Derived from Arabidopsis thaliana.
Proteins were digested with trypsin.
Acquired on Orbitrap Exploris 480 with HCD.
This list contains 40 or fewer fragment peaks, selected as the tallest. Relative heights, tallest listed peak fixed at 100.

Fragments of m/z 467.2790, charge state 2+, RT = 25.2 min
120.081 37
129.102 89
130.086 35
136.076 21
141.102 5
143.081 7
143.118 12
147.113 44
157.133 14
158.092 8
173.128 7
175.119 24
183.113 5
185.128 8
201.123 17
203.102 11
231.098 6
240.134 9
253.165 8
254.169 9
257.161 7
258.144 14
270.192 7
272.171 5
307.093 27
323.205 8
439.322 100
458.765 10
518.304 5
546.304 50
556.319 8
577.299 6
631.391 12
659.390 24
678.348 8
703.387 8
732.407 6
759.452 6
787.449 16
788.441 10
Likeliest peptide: RFLEIQK, 0.60; RFLELQK, 0.35
Mass alone cannot separate the I and L versions.
Annotated peaks (first sequence): {"y1": 147.113, "b4": 546.304, "b5": 659.390, "b6": 787.449, "y1-18": 129.102, "y1-17": 130.086, "y2-18": 257.161, "y2-17": 258.144, "y6-18": 759.452, "a5": 631.391, "prec-17^2": 458.765, "imm(F)": 120.081}